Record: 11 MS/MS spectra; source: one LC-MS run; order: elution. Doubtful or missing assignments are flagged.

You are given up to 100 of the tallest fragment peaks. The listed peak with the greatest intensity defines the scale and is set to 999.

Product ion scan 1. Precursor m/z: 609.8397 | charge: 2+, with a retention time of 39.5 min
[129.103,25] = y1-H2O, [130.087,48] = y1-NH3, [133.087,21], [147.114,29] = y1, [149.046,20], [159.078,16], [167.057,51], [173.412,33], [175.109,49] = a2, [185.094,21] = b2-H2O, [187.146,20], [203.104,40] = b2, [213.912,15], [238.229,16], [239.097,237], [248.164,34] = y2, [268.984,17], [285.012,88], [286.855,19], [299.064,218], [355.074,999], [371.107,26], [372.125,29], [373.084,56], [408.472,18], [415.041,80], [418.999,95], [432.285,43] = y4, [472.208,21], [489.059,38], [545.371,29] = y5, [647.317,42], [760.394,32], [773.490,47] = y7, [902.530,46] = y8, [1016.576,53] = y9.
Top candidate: TTNEDLIALTK (very strong, 99%)
Observed mass: 1217.665 Da
Residues whose order the peaks leave open: D5-L6, A8-L9

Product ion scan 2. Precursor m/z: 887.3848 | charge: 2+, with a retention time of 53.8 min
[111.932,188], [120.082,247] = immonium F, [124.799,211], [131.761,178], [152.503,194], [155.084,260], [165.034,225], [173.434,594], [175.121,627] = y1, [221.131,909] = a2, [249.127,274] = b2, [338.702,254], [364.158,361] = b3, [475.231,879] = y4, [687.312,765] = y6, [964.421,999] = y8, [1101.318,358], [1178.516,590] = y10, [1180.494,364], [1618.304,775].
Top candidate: TFDTMDVYNPDGQDR (strong, 90%)
Observed mass: 1772.755 Da
Residues whose order the peaks leave open: T1-F2, T4-M5, D6-V7, Y8-N9, P10-D11, G12-D14

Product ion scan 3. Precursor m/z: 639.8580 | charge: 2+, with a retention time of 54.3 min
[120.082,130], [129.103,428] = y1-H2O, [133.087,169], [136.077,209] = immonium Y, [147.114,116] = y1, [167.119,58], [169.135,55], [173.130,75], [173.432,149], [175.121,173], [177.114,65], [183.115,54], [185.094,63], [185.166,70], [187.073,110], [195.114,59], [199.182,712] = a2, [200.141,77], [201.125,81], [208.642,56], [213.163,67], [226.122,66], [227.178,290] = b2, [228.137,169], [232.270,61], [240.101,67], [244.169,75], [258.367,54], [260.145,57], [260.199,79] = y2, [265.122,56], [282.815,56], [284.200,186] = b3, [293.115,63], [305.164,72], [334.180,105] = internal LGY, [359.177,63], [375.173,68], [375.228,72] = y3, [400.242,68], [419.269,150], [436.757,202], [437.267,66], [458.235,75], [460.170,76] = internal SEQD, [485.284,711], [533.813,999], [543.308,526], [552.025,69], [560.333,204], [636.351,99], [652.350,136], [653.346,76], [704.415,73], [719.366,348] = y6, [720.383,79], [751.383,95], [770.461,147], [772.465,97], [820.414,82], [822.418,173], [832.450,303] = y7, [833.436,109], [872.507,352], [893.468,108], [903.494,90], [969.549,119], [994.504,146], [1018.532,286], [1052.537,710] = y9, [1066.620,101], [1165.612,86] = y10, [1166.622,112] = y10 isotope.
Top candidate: ILGYISEQDLK (very strong, 99%)
Observed mass: 1277.701 Da
Residues whose order the peaks leave open: S6-Q8

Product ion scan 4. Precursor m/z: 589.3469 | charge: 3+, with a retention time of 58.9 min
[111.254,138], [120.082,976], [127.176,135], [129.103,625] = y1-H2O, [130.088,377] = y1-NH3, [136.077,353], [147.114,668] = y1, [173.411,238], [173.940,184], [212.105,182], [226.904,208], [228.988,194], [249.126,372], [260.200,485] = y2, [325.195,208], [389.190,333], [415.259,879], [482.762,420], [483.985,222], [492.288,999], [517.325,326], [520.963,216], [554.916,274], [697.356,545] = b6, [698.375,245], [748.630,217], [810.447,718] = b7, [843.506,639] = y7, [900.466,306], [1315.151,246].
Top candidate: LKEDPNLLNEQVILK (strong, 90%)
Observed mass: 1765.019 Da
Residues whose order the peaks leave open: L1-N6, N9-I13

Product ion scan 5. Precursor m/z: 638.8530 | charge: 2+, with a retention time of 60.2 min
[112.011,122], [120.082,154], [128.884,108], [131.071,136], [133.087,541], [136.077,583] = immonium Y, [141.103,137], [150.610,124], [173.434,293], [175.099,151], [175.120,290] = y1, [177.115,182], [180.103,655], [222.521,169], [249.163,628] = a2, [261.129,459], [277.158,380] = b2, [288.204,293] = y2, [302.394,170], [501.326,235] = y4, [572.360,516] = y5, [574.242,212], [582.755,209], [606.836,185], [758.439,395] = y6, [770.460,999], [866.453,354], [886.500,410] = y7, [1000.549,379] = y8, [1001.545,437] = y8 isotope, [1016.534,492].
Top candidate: IYNQWANVIR (very strong, 99%)
Observed mass: 1275.691 Da
Residues whose order the peaks leave open: I1-Y2, N7-V8

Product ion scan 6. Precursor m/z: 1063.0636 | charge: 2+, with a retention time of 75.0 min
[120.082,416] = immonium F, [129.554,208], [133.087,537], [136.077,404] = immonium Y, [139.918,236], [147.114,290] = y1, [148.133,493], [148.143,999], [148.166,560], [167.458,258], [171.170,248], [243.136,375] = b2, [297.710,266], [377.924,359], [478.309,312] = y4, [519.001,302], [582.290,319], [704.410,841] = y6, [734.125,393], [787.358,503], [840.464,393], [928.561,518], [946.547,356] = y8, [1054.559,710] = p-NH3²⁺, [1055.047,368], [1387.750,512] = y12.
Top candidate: ELFGYQVNEVNKPEFLAK (strong, 90%)
Observed mass: 2124.113 Da
Residues whose order the peaks leave open: E1-L2, F3-Q6, V7-V10, N11-K12, P13-E14, F15-A17

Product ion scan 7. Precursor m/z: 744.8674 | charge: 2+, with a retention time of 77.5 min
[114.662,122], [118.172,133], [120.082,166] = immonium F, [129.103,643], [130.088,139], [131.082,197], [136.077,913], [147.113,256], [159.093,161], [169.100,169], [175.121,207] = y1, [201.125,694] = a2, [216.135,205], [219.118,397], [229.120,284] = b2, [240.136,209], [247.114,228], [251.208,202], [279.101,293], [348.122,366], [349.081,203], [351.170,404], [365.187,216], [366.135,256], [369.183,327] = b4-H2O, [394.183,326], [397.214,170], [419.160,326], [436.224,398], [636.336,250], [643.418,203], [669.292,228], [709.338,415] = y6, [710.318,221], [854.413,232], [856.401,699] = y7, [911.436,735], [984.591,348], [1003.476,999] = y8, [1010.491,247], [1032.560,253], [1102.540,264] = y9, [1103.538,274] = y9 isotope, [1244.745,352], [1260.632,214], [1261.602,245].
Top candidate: EVGTVFFGENFSR (very strong, 99%)
Observed mass: 1487.720 Da
Residues whose order the peaks leave open: E1-V2, G3-T4, G8-S12

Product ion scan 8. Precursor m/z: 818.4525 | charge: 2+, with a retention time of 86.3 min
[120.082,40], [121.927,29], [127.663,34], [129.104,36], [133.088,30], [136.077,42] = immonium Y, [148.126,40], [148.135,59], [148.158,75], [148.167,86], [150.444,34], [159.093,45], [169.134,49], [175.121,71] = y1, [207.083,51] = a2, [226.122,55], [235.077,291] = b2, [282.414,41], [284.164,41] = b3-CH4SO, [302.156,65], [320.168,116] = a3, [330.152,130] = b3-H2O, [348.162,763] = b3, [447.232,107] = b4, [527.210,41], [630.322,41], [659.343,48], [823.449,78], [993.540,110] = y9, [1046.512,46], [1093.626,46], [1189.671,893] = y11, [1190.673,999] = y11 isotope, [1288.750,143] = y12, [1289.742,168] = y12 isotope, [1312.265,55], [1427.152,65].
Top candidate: M(ox)SIVPVGITAAEYLR (strong, 90%)
Observed mass: 1634.890 Da
Residues whose order the peaks leave open: M1-S2, P5-V6, G7-L14

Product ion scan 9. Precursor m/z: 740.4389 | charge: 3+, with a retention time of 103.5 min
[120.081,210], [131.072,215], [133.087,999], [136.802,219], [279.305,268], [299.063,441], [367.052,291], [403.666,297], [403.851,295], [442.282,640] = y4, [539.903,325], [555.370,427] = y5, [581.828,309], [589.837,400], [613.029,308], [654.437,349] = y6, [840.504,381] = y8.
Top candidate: KAVNAPLETGITAIDAVLPIGR (weak, 60%); or another sequence or form (weak, 40%)
Observed mass: 2218.295 Da

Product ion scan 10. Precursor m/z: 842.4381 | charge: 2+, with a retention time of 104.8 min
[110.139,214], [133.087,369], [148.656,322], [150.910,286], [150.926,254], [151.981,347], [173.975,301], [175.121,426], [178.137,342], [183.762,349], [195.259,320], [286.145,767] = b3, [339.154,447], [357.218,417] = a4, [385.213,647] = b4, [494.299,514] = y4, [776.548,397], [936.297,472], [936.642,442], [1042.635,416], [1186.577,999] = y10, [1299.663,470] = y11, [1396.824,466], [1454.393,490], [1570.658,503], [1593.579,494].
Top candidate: IGDVLAEVDYDFLSK (strong, 90%)
Observed mass: 1682.862 Da
Residues whose order the peaks leave open: I1-D3, A6-D11, F12-K15

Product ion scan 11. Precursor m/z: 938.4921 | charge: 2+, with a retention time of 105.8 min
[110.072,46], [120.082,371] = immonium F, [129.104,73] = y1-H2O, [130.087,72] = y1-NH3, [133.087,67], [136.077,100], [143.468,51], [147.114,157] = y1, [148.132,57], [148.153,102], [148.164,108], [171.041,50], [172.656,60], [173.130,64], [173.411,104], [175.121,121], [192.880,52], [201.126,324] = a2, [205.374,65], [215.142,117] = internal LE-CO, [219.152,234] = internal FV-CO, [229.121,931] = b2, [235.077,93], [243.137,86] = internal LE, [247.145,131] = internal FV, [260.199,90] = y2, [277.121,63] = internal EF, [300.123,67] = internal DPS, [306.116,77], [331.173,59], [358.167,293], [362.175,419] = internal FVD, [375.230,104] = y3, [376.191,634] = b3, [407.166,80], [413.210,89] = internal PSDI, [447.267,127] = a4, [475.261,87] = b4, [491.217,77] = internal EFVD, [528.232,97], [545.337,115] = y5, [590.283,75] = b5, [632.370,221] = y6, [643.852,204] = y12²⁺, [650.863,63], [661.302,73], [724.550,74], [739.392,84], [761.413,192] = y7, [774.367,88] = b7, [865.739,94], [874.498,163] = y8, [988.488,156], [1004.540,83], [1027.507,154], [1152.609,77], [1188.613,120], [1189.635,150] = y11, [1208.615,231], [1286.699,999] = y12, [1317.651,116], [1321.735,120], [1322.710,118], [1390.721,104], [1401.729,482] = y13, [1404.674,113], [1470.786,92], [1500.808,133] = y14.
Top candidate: VEFVDPSDILESGIDIK (very strong, 99%)
Observed mass: 1874.970 Da
Residues whose order the peaks leave open: V1-E2, D8-I9, G13-I14

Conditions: Enzyme: trypsin. Instrument used: Orbitrap Fusion. Fragmentation used: HCD.